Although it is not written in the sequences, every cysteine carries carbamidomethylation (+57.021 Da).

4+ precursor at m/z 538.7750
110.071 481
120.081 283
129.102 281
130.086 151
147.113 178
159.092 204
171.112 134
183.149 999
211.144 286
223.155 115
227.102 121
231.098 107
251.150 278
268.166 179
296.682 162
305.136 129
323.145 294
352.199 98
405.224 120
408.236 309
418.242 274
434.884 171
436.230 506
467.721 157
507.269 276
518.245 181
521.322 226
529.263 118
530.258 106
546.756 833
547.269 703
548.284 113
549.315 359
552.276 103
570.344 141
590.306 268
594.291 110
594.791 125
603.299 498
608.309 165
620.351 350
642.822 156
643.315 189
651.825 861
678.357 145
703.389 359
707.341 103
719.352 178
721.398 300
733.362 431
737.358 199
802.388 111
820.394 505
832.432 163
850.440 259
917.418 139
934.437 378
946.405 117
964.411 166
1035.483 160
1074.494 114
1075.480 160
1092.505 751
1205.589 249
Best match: LGQHLATEPLGTNSWERDK
ID confidence: almost certain, 99%
Modifications: none | Molecular formula: C93H146N28O31 | Calculated monoisotopic mass: 2151.0709 Da | Precursor error: +0.0 ppm | Matched intensity: 80% | Backbone bonds with an ion: 14 of 18 | Observed mass: 2151.071 Da | Residues the ladder does not order: L1-G2, Q3-H4, W15-E16, R17-D18
Annotated peaks: 110.071 imm. H, 129.102 y(1)-H2O, 130.086 y(1)-NH3, 147.113 y(1), 159.092 imm. W, 171.112 b(2), 183.149 internal-PL-CO, 211.144 internal-PL, 223.155 internal-HL-CO, 227.102 internal-EP, 231.098 internal-TE, 251.150 internal-HL, 268.166 internal-PLG, 323.145 internal-GQH, 352.199 b(7)-H2O^2+, 408.236 a(4), 418.242 y(3), 434.884 y(11)^3+, 436.230 b(4), 467.721 y(7)^2+, 518.245 y(8)^2+, 521.322 a(5), 530.258 y(4)-NH3, 546.756 y(9)^2+, 549.315 b(5), 594.291 y(10)-H2O^2+, 594.791 y(10)-NH3^2+, 603.299 y(10)^2+, 620.351 b(6), 642.822 y(11)-H2O^2+, 643.315 y(11)-NH3^2+, 651.825 y(11)^2+, 703.389 b(7)-H2O, 707.341 y(12)-H2O^2+, 721.398 b(7), 733.362 y(5), 802.388 y(14)^2+, 820.394 y(6), 832.432 b(8)-H2O, 850.440 b(8), 917.418 y(7)-NH3, 934.437 y(7), 1035.483 y(8), 1074.494 y(9)-H2O, 1075.480 y(9)-NH3, 1092.505 y(9), 1205.589 y(10)

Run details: Sample details: run type: standard. Fragmentation | HCD. Sample: chemically synthesised peptides.